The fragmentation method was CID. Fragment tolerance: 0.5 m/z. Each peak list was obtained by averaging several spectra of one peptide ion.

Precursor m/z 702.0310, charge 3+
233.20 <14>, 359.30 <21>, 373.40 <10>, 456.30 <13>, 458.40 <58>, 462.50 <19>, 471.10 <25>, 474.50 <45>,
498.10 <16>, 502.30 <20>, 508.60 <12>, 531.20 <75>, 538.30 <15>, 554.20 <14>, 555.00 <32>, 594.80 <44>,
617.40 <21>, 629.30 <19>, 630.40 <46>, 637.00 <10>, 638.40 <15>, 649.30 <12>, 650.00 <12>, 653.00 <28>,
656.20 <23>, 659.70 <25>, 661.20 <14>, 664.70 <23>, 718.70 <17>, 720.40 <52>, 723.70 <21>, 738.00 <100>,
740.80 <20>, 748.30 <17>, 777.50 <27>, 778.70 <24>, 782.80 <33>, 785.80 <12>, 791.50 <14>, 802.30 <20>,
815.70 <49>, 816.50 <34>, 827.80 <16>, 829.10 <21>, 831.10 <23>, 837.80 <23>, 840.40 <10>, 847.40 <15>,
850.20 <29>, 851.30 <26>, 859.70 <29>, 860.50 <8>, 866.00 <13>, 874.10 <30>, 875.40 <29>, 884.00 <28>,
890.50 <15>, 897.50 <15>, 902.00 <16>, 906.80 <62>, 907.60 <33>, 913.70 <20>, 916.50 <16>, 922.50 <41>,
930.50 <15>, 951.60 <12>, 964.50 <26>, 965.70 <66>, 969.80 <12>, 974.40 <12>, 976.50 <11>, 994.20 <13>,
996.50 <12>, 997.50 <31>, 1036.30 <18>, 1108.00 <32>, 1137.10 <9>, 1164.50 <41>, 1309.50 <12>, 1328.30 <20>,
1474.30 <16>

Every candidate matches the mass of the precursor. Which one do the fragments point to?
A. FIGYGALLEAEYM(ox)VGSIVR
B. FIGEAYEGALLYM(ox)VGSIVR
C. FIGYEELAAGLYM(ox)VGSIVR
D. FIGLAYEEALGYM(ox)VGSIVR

Option D: FIGLAYEEALGYM(ox)VGSIVR. A count of matched b and y ions gives 11 for A, 9 for B, 10 for C and 16 for D.

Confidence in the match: 99%
Matched peaks: b13 2+ at 738.00; y5 at 531.20; b18 2+ at 965.70; y13 2+ at 720.40; b15 2+ at 815.70; y6 at 630.40; y4 at 474.50; y17 2+ at 922.50; b11 at 1164.50; y9 at 997.50; b16 2+ at 859.70; y7 at 777.50; y12 2+ at 656.20; y15 2+ at 837.80; b12 2+ at 664.70; b5 at 502.30; y14 2+ at 802.30; b9 2+ at 498.10; a2 at 233.20; b10 2+ at 554.20; y4-H2O at 456.30; b9-H2O at 976.50